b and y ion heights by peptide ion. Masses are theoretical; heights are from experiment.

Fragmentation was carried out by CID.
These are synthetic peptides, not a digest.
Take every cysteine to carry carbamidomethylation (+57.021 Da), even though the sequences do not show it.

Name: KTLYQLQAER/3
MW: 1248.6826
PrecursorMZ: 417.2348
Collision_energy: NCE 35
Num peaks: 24
172.121 1 b3++
175.119 8 y1+
188.103 2 y3++
230.150 2 b2+
252.132 18 y4++
304.162 15 y2+
308.674 28 y5++
317.682 52 b5++
343.234 14 b3+
372.704 8 y6++
374.224 43 b6++
375.199 100 y3+
438.253 32 b7++
454.235 20 y7++
473.771 10 b8++
503.257 83 y4+
506.297 23 b4+
538.293 5 b9++
561.301 6 y9++
616.341 31 y5+
634.356 57 b5+
747.440 15 b6+
875.499 2 b7+
907.463 1 y7+

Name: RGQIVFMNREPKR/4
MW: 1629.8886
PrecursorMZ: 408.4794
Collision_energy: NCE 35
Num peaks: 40
134.094 1 y3+++
152.111 1 y2++
171.598 1 b3++
175.119 3 y1+
177.108 1 y4+++
200.637 7 y3++
214.130 6 b2+
228.140 1 b4++
229.142 1 y5+++
265.158 1 y4++
267.156 1 y6+++
277.674 4 b5++
303.214 1 y2+
310.836 1 y7+++
342.188 15 b3+
343.209 3 y5++
351.208 2 b6++
359.859 17 y8+++
368.203 1 b9+++
392.882 13 y9+++
400.230 6 y6++
400.267 6 y3+
411.217 1 b10+++
430.576 2 y10+++
455.272 44 b4+
465.751 14 y7++
473.263 1 y11+++
473.750 1 b8++
486.266 1 b12+++
492.270 2 y12+++
529.309 1 y4+
539.285 100 y8++
554.341 8 b5+
588.819 22 y9++
616.322 10 b10++
645.361 1 y10++
685.410 1 y5+
701.409 1 b6+
709.390 1 y11++
832.450 1 b7+

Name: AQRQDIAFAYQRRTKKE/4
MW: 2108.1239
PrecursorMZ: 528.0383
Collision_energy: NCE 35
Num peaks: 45
169.104 1 y4+++
178.606 1 b3++
200.103 1 b2+
221.138 1 y5+++
242.635 1 b4++
253.153 1 y4++
276.155 1 y2+
300.148 5 b5++
331.203 1 y5++
356.690 4 b6++
392.209 2 b7++
393.891 1 y9+++
404.250 1 y3+
409.254 1 y6++
442.914 8 y10+++
465.743 1 b8++
466.593 14 y11+++
473.283 1 y7++
483.585 1 b12+++
484.263 2 b4+
501.262 1 b9++
542.630 1 y13+++
554.815 4 y8++
569.301 1 b14+++
585.316 1 y14+++
590.333 24 y9++
599.290 21 b5+
611.999 7 b15+++
637.350 30 y15+++
646.823 1 b11++
654.698 36 b16+++
663.867 61 y10++
680.036 4 y16+++
699.386 100 y11++
712.374 6 b6+
724.873 1 b12++
755.928 6 y12++
783.411 4 b7+
813.442 2 y13++
817.500 1 y6+
877.471 1 y14++
930.479 1 b8+
955.521 1 y15++
1001.516 1 b9+
1164.580 1 b10+

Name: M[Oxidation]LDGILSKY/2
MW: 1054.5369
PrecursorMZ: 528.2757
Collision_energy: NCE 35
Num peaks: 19
182.081 20 y1+
255.650 1 y4++
261.127 29 b2+
310.176 24 y2+
312.192 3 y5++
376.154 20 b3+
397.208 66 y3+
398.216 10 y7++
433.175 15 b4+
437.739 29 b8++
510.292 100 y4+
546.259 30 b5+
623.376 8 y5+
659.343 43 b6+
680.398 36 y6+
746.375 29 b7+
795.425 75 y7+
874.470 38 b8+
908.509 5 y8+

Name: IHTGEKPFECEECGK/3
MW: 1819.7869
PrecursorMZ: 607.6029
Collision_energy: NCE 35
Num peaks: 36
204.134 1 y2+
205.113 1 b4++
247.107 1 y4++
251.150 18 b2+
311.629 1 y5++
352.198 3 b3+
364.165 3 y3+
382.208 1 b7++
391.644 1 y6++
409.219 1 b4+
455.743 1 b8++
456.165 1 y7++
493.208 3 y4+
520.264 2 b9++
529.700 1 y8++
538.262 1 b5+
578.226 6 y9++
600.279 2 b10++
622.250 1 y5+
642.273 5 y10++
664.801 1 b11++
666.357 1 b6+
706.795 1 y11++
729.322 2 b12++
735.305 25 y12++
782.281 4 y6+
785.829 100 y13++
809.337 1 b13++
837.848 3 b14++
854.359 2 y14++
910.478 1 b8+
911.323 2 y7+
1039.521 1 b9+
1058.392 1 y8+
1155.445 3 y9+
1283.539 1 y10+

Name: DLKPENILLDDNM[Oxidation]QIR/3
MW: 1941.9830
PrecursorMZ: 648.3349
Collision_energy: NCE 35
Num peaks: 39
229.118 6 b2+
282.152 1 y4++
288.203 15 y2+
292.158 1 b5++
339.174 8 y5++
349.179 2 b6++
357.213 17 b3+
396.687 7 y6++
405.721 17 b7++
416.262 20 y3+
454.201 24 y7++
454.266 24 b4+
462.263 55 b8++
510.743 40 y8++
518.805 47 b9++
563.297 18 y4+
567.285 26 y9++
576.319 15 b10++
583.309 4 b5+
633.832 13 b11++
677.340 16 y5+
690.854 5 b12++
697.352 19 b6+
764.372 17 b13++
792.367 33 y6+
810.436 71 b7+
828.401 19 b14++
857.943 5 y14++
884.943 82 b15++
907.394 100 y7+
914.485 1 y15++
923.520 69 b8+
1020.478 62 y8+
1036.604 15 b9+
1133.562 4 y9+
1151.631 5 b10+
1266.658 2 b11+
1380.701 1 b12+
1527.736 1 b13+

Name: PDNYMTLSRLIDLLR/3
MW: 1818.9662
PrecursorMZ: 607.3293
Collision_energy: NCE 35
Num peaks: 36
175.119 1 y1+
201.147 1 y3++
213.087 6 b2+
258.661 1 y4++
288.203 1 y2+
315.203 1 y5++
327.130 8 b3+
401.287 34 y3+
449.795 3 y7++
490.193 6 b4+
493.311 6 y8++
516.314 7 y4+
539.753 9 b9++
549.853 10 y9++
600.377 24 y10++
621.234 2 b5+
629.398 4 y5+
652.837 1 b11++
665.897 60 y11++
710.350 21 b12++
722.281 1 b6+
742.482 4 y6+
747.429 36 y12++
766.893 1 b13++
804.451 100 y13++
823.435 1 b14++
835.365 1 b7+
861.964 77 y14++
898.583 1 y7+
922.398 1 b8+
985.615 1 y8+
1078.499 1 b9+
1191.583 1 b10+
1304.667 1 b11+
1419.694 1 b12+
1532.778 1 b13+

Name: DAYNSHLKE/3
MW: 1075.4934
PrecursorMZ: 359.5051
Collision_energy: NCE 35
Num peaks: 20
148.060 3 y1+
187.071 14 b2+
195.123 2 y3++
263.653 1 y4++
276.155 1 y2+
307.169 4 y5++
344.638 3 b6++
350.135 6 b3+
364.190 13 y6++
389.239 1 y3+
401.180 1 b7++
445.722 100 y7++
465.227 1 b8++
481.241 5 y8++
526.298 1 y4+
551.210 1 b5+
613.330 1 y5+
688.269 1 b6+
727.373 1 y6+
801.353 1 b7+

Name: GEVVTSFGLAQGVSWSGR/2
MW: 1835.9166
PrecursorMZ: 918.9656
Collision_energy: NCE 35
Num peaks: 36
286.140 4 b3+
319.172 16 y3+
385.208 4 b4+
474.238 6 y9++
486.256 7 b5+
505.252 24 y4+
530.780 6 y10++
559.291 6 y11++
573.288 10 b6+
592.284 100 y5+
632.825 6 y12++
676.341 10 y13++
691.352 20 y6+
720.356 25 b7+
726.865 17 y14++
748.374 82 y7+
776.399 16 y15++
777.378 19 b8+
876.432 74 y8+
890.455 77 y17++
890.462 77 b9+
947.469 69 y9+
961.499 30 b10+
1060.553 26 y10+
1089.557 36 b11+
1117.575 70 y11+
1146.579 12 b12+
1245.647 52 b13+
1264.643 26 y12+
1332.679 20 b14+
1351.675 36 y13+
1452.723 17 y14+
1518.759 10 b15+
1551.791 3 y15+
1605.791 9 b16+
1662.812 6 b17+

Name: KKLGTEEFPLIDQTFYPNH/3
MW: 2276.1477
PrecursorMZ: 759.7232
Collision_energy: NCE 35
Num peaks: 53
257.197 1 b2+
270.120 4 y2+
329.200 1 b6++
339.156 1 y5++
367.172 36 y3+
370.281 1 b3+
389.680 1 y6++
427.303 2 b4+
453.709 3 y7++
467.256 5 b8++
511.222 2 y8++
515.782 5 b9++
528.350 3 b5+
530.236 38 y4+
567.764 4 y9++
572.324 34 b10++
624.306 1 y10++
628.866 75 b11++
657.393 5 b6+
672.833 33 y11++
677.304 45 y5+
686.380 68 b12++
746.367 9 y12++
750.409 29 b13++
778.352 33 y6+
786.436 9 b7+
800.933 55 b14++
810.888 2 y13++
874.467 69 b15++
875.410 19 y14++
906.410 15 y7+
925.933 2 y15++
933.504 31 b8+
954.444 1 y16++
955.999 100 b16++
1004.525 13 b17++
1010.986 3 y17++
1021.437 45 y8+
1030.557 1 b9+
1061.546 37 b18++
1075.034 11 y18++
1134.521 14 y9+
1143.641 12 b10+
1247.605 3 y10+
1256.725 10 b11+
1344.658 5 y11+
1371.752 4 b12+
1491.727 1 y12+
1499.810 1 b13+
1600.858 1 b14+
1620.769 1 y13+
1747.927 1 b15+
1749.812 1 y14+

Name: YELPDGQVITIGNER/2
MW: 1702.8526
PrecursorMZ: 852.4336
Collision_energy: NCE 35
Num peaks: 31
293.113 12 b2+
304.162 1 y2+
406.197 7 b3+
418.204 3 y3+
451.259 1 y8++
475.226 39 y4+
503.250 1 b4+
515.288 1 y9++
588.310 13 y5+
601.312 1 y11++
618.277 7 b5+
649.839 100 y12++
675.298 3 b6+
689.358 52 y6+
706.381 75 y13++
770.902 1 y14++
802.442 35 y7+
803.357 16 b7+
901.510 21 y8+
902.425 16 b8+
1015.509 23 b9+
1029.569 4 y9+
1086.590 20 y10+
1116.557 7 b10+
1201.617 5 y11+
1229.641 19 b11+
1286.663 1 b12+
1298.670 46 y12+
1400.706 1 b13+
1411.754 2 y13+
1529.748 3 b14+

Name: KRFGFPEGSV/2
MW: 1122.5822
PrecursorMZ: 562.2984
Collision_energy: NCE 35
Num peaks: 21
205.118 13 y2+
262.140 7 y3+
285.203 11 b2+
367.211 6 b6++
391.182 3 y4+
431.732 82 b7++
432.272 82 b3+
460.243 62 b8++
488.235 100 y5+
489.293 47 b4+
498.251 2 y9++
503.759 97 b9++
635.304 6 y6+
636.362 95 b5+
692.325 1 y7+
733.414 7 b6+
839.393 10 y8+
862.457 29 b7+
919.478 19 b8+
995.495 12 y9+
1006.510 3 b9+

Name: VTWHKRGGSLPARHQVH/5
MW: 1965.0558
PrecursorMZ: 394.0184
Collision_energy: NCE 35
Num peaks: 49
128.076 2 y2++
156.077 26 y1+
174.092 1 y4+++
192.106 1 y3++
201.123 5 b2+
226.126 2 y5+++
255.145 2 y2+
260.635 2 y4++
270.157 2 b6+++
282.156 50 y7+++
289.165 1 b7+++
319.851 4 y8+++
326.682 2 b5++
337.182 4 b9+++
338.686 4 y5++
348.861 16 y9+++
367.869 9 y10+++
374.204 31 y6++
374.877 20 b10+++
386.876 65 y11+++
407.228 7 b11+++
422.730 100 y7++
430.907 4 b12+++
433.243 13 b7++
438.909 17 y12+++
461.754 15 b8++
479.272 13 y8++
481.608 8 y13+++
482.941 19 b13+++
505.270 34 b9++
520.263 3 y4+
522.789 27 y9++
524.262 10 b4+
527.294 17 y14+++
551.299 2 y10++
561.812 30 b10++
571.313 14 b15+++
589.320 2 y15+++
604.336 1 b16+++
610.338 1 b11++
652.357 1 b5+
676.364 1 y5+
721.908 1 y13++
723.907 1 b13++
747.401 1 y6+
790.437 1 y14++
808.458 1 b6+
856.466 1 b15++
957.538 1 y8+

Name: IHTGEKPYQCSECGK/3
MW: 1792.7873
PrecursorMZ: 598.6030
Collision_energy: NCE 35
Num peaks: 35
204.134 1 y2+
205.113 1 b4++
247.107 1 y4++
251.150 31 b2+
290.623 5 y5++
333.682 1 b6++
352.198 6 b3+
364.165 3 y3+
370.639 1 y6++
382.208 1 b7++
409.219 1 b4+
493.208 3 y4+
516.200 2 y8++
538.262 3 b5+
564.726 5 y9++
580.240 50 y5+
607.785 1 b10++
628.774 7 y10++
651.301 1 b11++
666.357 1 b6+
693.295 1 y11++
715.822 1 b12++
721.806 42 y12++
740.270 5 y6+
763.410 28 b7+
772.329 100 y13++
795.837 1 b13++
824.348 3 b14++
840.859 2 y14++
868.329 1 y7+
926.473 1 b8+
1031.392 1 y8+
1054.532 1 b9+
1128.445 4 y9+
1256.540 1 y10+